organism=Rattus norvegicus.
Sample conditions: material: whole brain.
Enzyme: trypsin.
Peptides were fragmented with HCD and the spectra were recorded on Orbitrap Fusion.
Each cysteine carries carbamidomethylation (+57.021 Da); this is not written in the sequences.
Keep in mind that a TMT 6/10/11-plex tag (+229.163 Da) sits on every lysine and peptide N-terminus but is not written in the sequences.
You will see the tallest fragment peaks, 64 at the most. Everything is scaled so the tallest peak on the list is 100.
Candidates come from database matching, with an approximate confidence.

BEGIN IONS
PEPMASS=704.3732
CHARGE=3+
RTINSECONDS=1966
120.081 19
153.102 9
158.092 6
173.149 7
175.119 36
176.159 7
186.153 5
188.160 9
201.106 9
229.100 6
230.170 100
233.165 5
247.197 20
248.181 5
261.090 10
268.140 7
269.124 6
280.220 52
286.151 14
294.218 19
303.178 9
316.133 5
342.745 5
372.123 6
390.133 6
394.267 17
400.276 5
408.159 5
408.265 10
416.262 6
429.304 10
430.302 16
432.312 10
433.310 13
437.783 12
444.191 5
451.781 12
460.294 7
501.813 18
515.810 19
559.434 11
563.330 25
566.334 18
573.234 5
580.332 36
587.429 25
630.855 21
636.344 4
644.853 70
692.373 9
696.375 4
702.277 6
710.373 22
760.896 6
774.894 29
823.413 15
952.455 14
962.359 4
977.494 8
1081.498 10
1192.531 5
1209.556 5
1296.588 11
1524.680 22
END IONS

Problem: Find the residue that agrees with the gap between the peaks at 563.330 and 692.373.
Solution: A residue mass of 129.043, that of glutamate (E), matches the observed gap of 129.043.

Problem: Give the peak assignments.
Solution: 175.12 y1 | 303.18 y2 | 416.26 y3 | 563.33 y4 | 692.37 y5 | 823.41 y6 | 952.46 y7 | 1081.50 y8 | 1209.56 y9 | 1296.59 y10 | 1524.68 y12 | 587.43 b1 | 294.22 b1^2 | 342.75 b2^2 | 408.27 b3^2 | 451.78 b4^2 | 515.81 b5^2 | 580.33 b6^2 | 644.85 b7^2 | 710.37 b8^2 | 774.89 b9^2 | 158.09 y1-NH3 | 286.15 y2-NH3 | 1192.53 y9-NH3 | 636.34 b7-NH3^2 | 559.43 a1 | 201.11 internal PM-CO | 229.10 internal PM | 261.09 internal EM | 316.13 internal PMS | 372.12 internal EEM-H2O | 390.13 internal EEM | 408.16 internal MEF | 444.19 internal PMSQ | 573.23 internal PMSQE | 702.28 internal PMSQEE | 120.08 imm. F | 230.17 tag ion

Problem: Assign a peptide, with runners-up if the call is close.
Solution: KPMSQEEMEFIQR 0.99

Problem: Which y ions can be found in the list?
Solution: y1, y2, y3, y4, y5, y6, y7, y8, y9, y10 and y12.

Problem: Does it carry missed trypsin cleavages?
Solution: Missed sites: 0.

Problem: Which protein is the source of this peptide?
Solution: Alpha-ketoglutarate dehydrogenase subunit 4 (Kgd4, A0A8I6GIV1), residues 154 to 166; it is shared, with other genes numbering 1.